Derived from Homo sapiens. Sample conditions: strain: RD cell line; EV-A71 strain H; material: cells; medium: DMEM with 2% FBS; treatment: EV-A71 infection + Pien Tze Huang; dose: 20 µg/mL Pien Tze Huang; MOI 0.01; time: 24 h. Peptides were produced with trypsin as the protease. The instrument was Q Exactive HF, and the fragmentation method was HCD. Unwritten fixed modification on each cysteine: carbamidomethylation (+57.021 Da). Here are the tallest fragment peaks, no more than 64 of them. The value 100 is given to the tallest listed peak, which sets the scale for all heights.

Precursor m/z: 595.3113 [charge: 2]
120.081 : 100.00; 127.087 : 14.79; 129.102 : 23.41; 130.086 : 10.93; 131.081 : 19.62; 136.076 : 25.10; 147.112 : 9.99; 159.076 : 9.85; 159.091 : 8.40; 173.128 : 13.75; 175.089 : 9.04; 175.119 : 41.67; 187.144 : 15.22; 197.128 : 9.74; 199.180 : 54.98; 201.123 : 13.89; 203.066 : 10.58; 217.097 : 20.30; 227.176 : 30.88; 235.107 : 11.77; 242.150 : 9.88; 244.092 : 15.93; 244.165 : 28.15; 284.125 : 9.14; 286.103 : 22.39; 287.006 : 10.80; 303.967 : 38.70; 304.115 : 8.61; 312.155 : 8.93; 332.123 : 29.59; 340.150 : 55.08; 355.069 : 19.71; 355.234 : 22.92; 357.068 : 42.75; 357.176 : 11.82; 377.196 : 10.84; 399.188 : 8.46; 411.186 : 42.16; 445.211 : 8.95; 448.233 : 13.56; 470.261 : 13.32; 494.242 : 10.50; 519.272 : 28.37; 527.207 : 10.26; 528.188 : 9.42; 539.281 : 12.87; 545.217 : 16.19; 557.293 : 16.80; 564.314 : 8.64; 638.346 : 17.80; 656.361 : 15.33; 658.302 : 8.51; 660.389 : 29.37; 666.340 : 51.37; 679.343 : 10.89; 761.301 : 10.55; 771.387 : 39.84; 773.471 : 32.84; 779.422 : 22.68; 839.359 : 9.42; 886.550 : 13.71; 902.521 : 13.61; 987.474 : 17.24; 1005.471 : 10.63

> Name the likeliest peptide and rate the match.
[Gln->pyro-Glu]-QEVALFAAAMR
Probability correct: 90%
Alternative assignments: none close

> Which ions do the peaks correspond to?
175.119 y1, 377.196 y3, 448.233 y4, 519.272 y5, 666.340 y6, 779.422 y7, 340.150 b3, 411.186 b4, 312.155 a3, 120.081 Imm-F

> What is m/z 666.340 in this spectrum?
That peak, m/z 666.340, is y6: the last 6 residues (FAAAMR), charge 1+.

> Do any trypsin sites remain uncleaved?
None present.

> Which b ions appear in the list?
b3 and b4.